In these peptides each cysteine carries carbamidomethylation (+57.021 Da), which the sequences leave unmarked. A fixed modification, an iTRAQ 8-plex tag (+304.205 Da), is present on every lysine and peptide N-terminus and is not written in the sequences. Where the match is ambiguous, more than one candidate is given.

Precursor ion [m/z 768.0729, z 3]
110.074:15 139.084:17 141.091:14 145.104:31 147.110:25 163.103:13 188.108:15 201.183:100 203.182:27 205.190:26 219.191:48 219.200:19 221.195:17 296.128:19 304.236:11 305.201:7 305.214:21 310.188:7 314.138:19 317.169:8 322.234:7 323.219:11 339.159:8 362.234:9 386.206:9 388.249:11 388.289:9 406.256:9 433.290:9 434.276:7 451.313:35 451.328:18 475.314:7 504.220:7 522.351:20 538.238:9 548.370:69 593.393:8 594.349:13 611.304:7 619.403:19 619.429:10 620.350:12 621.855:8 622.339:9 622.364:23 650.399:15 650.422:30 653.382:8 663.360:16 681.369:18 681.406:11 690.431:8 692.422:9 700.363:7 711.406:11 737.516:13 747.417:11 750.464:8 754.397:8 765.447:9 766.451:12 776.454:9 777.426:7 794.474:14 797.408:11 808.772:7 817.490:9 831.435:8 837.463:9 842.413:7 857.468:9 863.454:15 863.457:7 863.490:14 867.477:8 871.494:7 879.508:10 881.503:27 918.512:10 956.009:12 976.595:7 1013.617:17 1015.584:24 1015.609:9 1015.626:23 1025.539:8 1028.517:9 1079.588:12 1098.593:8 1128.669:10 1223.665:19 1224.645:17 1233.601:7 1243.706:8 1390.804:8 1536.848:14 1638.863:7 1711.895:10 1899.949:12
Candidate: TTSSISIGGDPDTM[Oxidation]APK (0.99)
PTMs: oxidation on M14
Calculated monoisotopic mass: 2301.1984 Da
Mass error: -0.6 ppm
Explained intensity: 21%
Measured neutral mass: 2301.197 Da
Fragment annotation:
548.37	y2
451.31	y1
881.50	b6
305.21	whole tag
1223.67	b10
619.40	y3
681.37	b4
663.36	b4-H2O
863.49	b6-H2O
594.35	b3
766.45	y4
1079.59	y7
406.26	b1
776.45	b5-H2O
867.48	y5
1233.60	y9-H2O

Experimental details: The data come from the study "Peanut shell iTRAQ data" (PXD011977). This sample is of Arachis hypogaea origin. The sample: run type: fraction series; material: shell; extract: high-pH reversed-phase peptide fraction; itraq channels: mixed treatment conditions. The digest was prepared with trypsin. Spectra were acquired on TripleTOF 5600.